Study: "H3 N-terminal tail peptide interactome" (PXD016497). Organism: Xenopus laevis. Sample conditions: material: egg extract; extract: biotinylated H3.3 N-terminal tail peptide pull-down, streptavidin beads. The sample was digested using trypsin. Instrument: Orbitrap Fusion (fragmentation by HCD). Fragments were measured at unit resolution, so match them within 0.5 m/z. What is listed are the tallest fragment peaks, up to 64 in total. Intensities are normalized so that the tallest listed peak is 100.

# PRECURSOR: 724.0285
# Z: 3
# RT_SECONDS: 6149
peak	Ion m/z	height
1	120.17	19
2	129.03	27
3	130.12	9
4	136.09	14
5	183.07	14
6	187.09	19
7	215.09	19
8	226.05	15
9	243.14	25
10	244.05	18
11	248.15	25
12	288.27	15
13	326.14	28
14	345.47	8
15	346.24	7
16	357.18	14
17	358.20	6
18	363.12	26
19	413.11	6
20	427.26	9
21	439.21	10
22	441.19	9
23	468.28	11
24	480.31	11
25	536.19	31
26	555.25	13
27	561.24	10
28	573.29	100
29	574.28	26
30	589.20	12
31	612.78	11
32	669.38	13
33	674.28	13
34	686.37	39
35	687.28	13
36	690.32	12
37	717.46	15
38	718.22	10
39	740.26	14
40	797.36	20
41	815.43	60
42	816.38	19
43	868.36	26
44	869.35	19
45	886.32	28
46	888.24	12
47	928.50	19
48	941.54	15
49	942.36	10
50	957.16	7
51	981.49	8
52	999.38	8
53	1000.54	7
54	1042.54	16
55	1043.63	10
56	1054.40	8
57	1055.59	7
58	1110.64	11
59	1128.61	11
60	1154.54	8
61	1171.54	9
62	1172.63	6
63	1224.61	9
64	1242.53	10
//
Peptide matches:
1. QYFGGFGEIENIELPIDTK (prob. 0.99)
Modified residues: none
Chemical formula: C100H148N22O32
Mass error: +0.3 ppm
Share of listed intensity explained: 57%
Bonds covered: 10 of 18
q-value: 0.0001
Observed mass: 2169.064 Da
Order not fixed by the main ion series: Q1-F3, G4-E8, P15-I16, T18-K19
Fragment matches: 248.15 = y2, 363.12 = y3, 573.29 = y5, 686.37 = y6, 815.43 = y7, 928.50 = y8, 1042.54 = y9, 1171.54 = y10, 439.21 = b3, 886.32 = b8, 999.38 = b9, 1128.61 = b10, 1242.53 = b11, 129.03 = y1-H2O, 555.25 = y5-H2O, 1154.54 = y10-NH3, 536.19 = b5-NH3, 740.26 = b7-NH3, 868.36 = b8-H2O, 612.78 = b11-H2O++, 669.38 = y6-NH3 or b12-H2O++, 120.17 = imm. F, 136.09 = imm. Y, 574.28 = y5 13C, 687.28 = y6 13C, 816.38 = y7 13C, 1043.63 = y9 13C, 1172.63 = y10 13C